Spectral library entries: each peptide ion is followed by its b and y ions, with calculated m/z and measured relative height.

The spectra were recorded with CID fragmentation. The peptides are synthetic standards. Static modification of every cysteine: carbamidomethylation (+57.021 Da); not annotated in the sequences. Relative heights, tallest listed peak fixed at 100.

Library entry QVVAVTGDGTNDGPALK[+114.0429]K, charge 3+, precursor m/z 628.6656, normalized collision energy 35
228.1343 2 b2
327.2027 2 b3
335.7159 5 y5 2+
364.2267 13 y6 2+
389.2507 7 y2
398.2398 1 b4
421.7402 2 y7 2+
478.7616 14 y8 2+
497.3082 6 b5
502.3347 6 y3
529.2855 2 y9 2+
557.7962 16 y10 2+
573.3719 1 y4
598.3559 2 b6
615.3097 1 y11 2+
643.8204 14 y12 2+
670.4246 8 y5
694.3442 100 y13 2+
727.4461 10 y6
743.8784 44 y14 2+
770.4043 3 b8
779.3970 37 y15 2+
828.9312 33 y16 2+
842.4730 5 y7
878.4654 1 y17 2+
956.5160 3 y8

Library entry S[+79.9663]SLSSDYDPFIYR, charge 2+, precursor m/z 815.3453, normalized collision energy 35
338.1823 17 y2
368.1217 20 b3
451.2664 9 y3
455.1537 10 b4
487.2425 1 y7 2+
542.1858 3 b5
544.7560 3 y8 2+
588.2720 2 y9 2+
598.3348 7 y4
631.7880 9 y10 2+
657.2127 7 b6
688.3301 10 y11 2+
695.3875 100 y5
731.8461 3 y12 2+
820.2761 2 b7
935.3030 17 b8
973.4778 21 y7
1032.3557 2 b9
1088.5048 25 y8
1175.5367 25 y9
1179.4242 3 b10
1262.5688 42 y10
1292.5083 8 b11
1455.5715 3 b12

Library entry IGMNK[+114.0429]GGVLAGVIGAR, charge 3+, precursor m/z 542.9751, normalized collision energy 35
171.1128 2 b2
175.1190 5 y1
246.1561 10 y2
258.1686 3 y5 2+
286.6794 1 y6 2+
302.1533 2 b3
303.1775 53 y3
322.1979 3 y7 2+
329.6707 7 b5 2+
358.1814 7 b6 2+
378.7400 18 y8 2+
416.1962 51 b4
428.2742 4 y9 2+
436.2263 10 b8 2+
485.2956 12 y11 2+
492.7684 36 b9 2+
515.3300 35 y5
528.2869 92 b10 2+
556.7977 11 b11 2+
572.3515 100 y6
606.3319 40 b12 2+
643.3886 46 y7
658.3341 10 b5
662.8739 46 b13 2+
663.3860 50 y13 2+
691.3846 38 b14 2+
715.3556 4 b6
726.9032 8 b15 2+
728.9063 12 y14 2+
756.4727 18 y8
757.4170 15 y15 2+
772.3770 3 b7
855.5411 2 y9
871.4454 17 b8
984.5295 3 b9

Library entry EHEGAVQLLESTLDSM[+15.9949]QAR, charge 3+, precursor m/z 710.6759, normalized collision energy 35
246.1561 5 y2
262.6086 2 b5 2+
362.1581 3 y6 2+
374.2146 17 y3
418.7002 6 y7 2+
432.7141 8 b8 2+
469.2240 5 y8 2+
489.2562 9 b9 2+
512.7401 6 y9 2+
521.2501 20 y4
524.2100 2 b5
553.7775 27 b10 2+
577.2614 6 y10 2+
597.2935 23 b11 2+
608.2820 33 y5
623.2784 6 b6
633.8033 14 y11 2+
647.8173 44 b12 2+
690.3454 25 y12 2+
704.3594 5 b13 2+
723.3090 100 y6
751.3369 6 b7
754.3747 6 y13 2+
761.8728 50 b14 2+
803.9089 3 y14 2+
805.3889 34 b15 2+
836.3931 47 y7
839.4274 6 y15 2+
864.4210 17 b8
867.9382 2 y16 2+
878.9066 14 b16 2+
932.4595 3 y17 2+
937.4407 12 y8
942.9359 30 b17 2+
977.5051 8 b9
978.4544 67 b18 2+
1000.9890 5 y18 2+
1024.4728 12 y9
1106.5476 8 b10
1153.5154 8 y10
1193.5797 5 b11

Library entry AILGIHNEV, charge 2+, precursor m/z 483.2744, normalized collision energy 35
185.1284 38 b2
247.1288 2 y2
298.2125 19 b3
355.2340 8 b4
360.2136 2 b7 2+
361.1718 2 y3
391.2138 72 y7 2+
424.7349 54 b8 2+
447.7558 6 y8 2+
468.3181 13 b5
498.2307 14 y4
605.3770 3 b6
611.3148 11 y5
668.3362 63 y6
719.4199 5 b7
781.4203 100 y7
848.4625 24 b8

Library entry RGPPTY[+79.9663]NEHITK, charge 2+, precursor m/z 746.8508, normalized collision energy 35
214.1299 1 b2
248.1605 6 y2
361.2445 7 y3
498.3035 11 y4
566.7322 100 b9 2+
591.7632 2 y9 2+
623.2742 40 b10 2+
627.3461 2 y5
640.2896 3 y10 2+
668.8003 3 y11 2+
673.7981 36 b11 2+
866.3557 7 b7
995.3983 37 b8
1132.4572 20 b9
1245.5413 24 b10
1279.5719 13 y10
1336.5933 3 y11
1346.5889 2 b11

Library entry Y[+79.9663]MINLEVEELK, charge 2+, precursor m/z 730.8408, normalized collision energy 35
260.1969 4 y2
373.7002 2 y6 2+
375.0774 23 b2
389.2395 5 y3
487.2637 11 y8 2+
488.1615 16 b3
518.2820 22 y4
543.8057 4 y9 2+
602.2044 19 b4
609.3259 3 y10 2+
617.3505 100 y5
715.2885 43 b5
746.3931 51 y6
844.3311 12 b6
859.4771 29 y7
943.3995 14 b7
973.5201 79 y8
1072.4420 6 b8
1086.6041 35 y9
1201.4846 7 b9
1217.6447 2 y10
1314.5687 10 b10

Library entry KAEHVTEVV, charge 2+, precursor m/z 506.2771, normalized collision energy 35
217.1547 4 y2
329.1819 1 b3
333.6821 1 b6 2+
398.2034 17 b7 2+
447.2449 3 y4
447.7376 100 b8 2+
466.2408 3 b4
565.3093 9 b5
666.3569 4 b6
683.3723 2 y6
795.3995 13 b7
883.4520 2 y8
894.4680 6 b8

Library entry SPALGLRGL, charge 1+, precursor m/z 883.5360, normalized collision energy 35
256.1292 5 b3
345.2245 4 y3
369.2133 6 b4
426.2347 11 b5
458.3085 2 y4
515.3300 9 y5
539.3188 21 b6
628.4141 14 y6
695.4199 100 b7
699.4512 32 y7
752.4413 27 b8
796.5040 11 y8

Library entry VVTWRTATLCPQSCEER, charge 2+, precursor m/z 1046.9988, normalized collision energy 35
304.1616 9 y2
433.2041 2 y3
589.7501 2 y9 2+
593.2348 7 y4
642.3722 23 b5
643.3397 7 b11 2+
680.2668 17 y5
726.3163 6 y12 2+
743.4199 9 b6
750.8850 2 b13 2+
804.3669 10 y13 2+
808.3254 3 y6
814.4570 16 b7
830.9003 3 b14 2+
895.4216 3 b15 2+
897.4065 26 y14 2+
905.3782 100 y7
915.5047 17 b8
947.9304 9 y15 2+
997.4645 13 y16 2+
1028.5887 67 b9
1065.4088 61 y8
1178.4929 37 y9
1188.6194 62 b10
1279.5405 46 y10
1285.6721 2 b11
1350.5776 47 y11
1413.7307 22 b12
1451.6254 72 y12
1500.7628 10 b13
1660.7935 5 b14
1789.8361 42 b15
1918.8785 40 b16

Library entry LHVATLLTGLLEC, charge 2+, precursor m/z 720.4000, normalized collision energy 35
251.1503 2 b2
308.0911 21 y2
350.2187 4 b3
421.2558 26 b4
522.3035 8 b5
534.2592 5 y4
566.8581 9 b11 2+
591.2807 40 y5
631.3793 27 b12 2+
635.3875 24 b6
663.8579 5 y12 2+
692.3284 64 y6
748.4716 49 b7
805.4124 22 y7
849.5193 49 b8
906.5407 14 b9
918.4965 9 y8
1019.6248 100 b10
1090.5813 4 y10
1132.7089 81 b11
1261.7515 60 b12